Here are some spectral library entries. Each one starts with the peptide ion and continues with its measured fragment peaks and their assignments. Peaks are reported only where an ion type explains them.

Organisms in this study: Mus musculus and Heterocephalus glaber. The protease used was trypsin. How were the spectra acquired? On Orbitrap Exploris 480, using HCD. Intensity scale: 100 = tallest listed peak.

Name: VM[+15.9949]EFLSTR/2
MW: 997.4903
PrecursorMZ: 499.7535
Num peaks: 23
120.081 7 F immonium
175.119 9 y1
183.113 15 b2-64
201.125 3 int(LS)
247.112 15 b2
249.091 4 int(M[+15.9949]E-28)
259.140 3 y2-17
276.167 3 y2
277.086 5 int(M[+15.9949]E)
312.155 4 b3-64
346.174 4 y3-17
363.201 22 y3
376.155 6 b3
418.220 18 y7-64^2
424.155 4 int(M[+15.9949]EF)
441.702 4 y7-17^2
450.224 5 y7^2
467.754 26 p-64^2
476.283 24 y4
623.352 45 y5
734.387 11 y6-18
752.395 100 y6
835.427 21 y7-64
Conf.: 99%

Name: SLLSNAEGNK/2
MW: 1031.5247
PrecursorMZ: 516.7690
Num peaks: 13
129.102 58 y1-18
147.113 10 y1
173.129 100 a2
201.124 48 b2
244.130 7 y2-17
261.156 14 y2
314.208 5 b3
318.179 23 y3
447.220 12 y4
632.302 23 y6
719.333 77 y7
815.389 6 y8-17
832.417 58 y8
Conf.: 99%

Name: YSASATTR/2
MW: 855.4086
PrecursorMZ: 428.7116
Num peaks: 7
136.076 100 Y immonium
223.108 33 a2
233.093 21 b2-18
448.249 19 y4
535.286 46 y5
606.321 82 y6
693.352 86 y7
Conf.: 99%

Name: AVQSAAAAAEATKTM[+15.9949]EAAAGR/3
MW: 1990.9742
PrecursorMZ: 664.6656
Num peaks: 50
143.082 14 int(AA)
143.118 100 a2
171.113 49 b2
198.088 23 int(QS-18)
214.119 16 int(AAA)
216.099 15 int(QS)
230.113 15 int(SAA)
272.125 13 int(AAE)
285.155 15 int(AAAA)
299.172 32 b3
301.151 22 int(SAAA)
343.162 17 int(AAAE)
368.194 15 b4-18
374.215 14 y4
386.205 17 b4
439.229 19 b5-18
445.251 20 y5
475.742 14 y9^2
526.266 23 y10^2
561.781 33 y11^2
574.294 15 y6
594.301 13 y12-64^2
617.304 16 y12-18^2
626.305 30 y12^2
629.825 21 y13-64^2
661.825 71 y13^2
697.342 64 y14^2
700.862 34 y15-64^2
721.333 16 y7
732.861 68 y15^2
736.384 42 y16-64^2
768.378 68 y16^2
771.901 31 y17-64^2
803.895 42 y17^2
815.412 49 y18-64^2
822.380 54 y8
847.414 96 y18^2
879.442 19 y19-64^2
886.470 16 y9-64
902.442 16 y19-18^2
902.931 34 y19-17^2
911.448 24 y19^2
950.473 34 y9
987.524 18 y10-64
1051.519 41 y10
1058.558 23 y11-64
1122.559 35 y11
1187.607 20 y12-64
1251.599 27 y12
1322.640 23 y13
Conf.: 99%

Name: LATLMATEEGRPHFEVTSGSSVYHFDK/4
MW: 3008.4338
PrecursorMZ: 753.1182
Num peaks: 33
110.072 19 H immonium
120.081 22 F immonium
129.103 26 y1-18
136.076 22 Y immonium
147.113 17 y1
157.134 90 a2
173.092 18 int(AT)
185.129 100 b2
187.145 76 int(TL-28)
201.123 16 int(VT)
215.139 55 int(TL)
268.166 87 b3-18
286.176 84 b3
346.178 16 int(TLM)
381.250 32 b4-18
409.212 37 y3
546.265 54 y4
709.331 75 y5
808.388 21 y6
827.388 30 y22^3
871.072 37 y23^3
895.426 30 y7
982.461 28 y8
1025.496 24 y18^2
1039.491 51 y9
1090.022 15 y19^2
1126.521 59 y10
1154.542 37 y20^2
1205.062 48 y21^2
1227.567 59 y11
1240.585 41 y22^2
1306.100 32 y23^2
1326.647 16 y12
Conf.: 99%

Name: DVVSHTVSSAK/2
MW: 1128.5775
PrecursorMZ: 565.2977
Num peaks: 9
129.103 47 y1-18
187.108 100 a2
215.103 88 b2
392.216 35 y4
449.246 24 y9-18^2
458.250 56 y9^2
592.333 54 y6
729.392 50 y7
915.492 45 y9
Conf.: 99%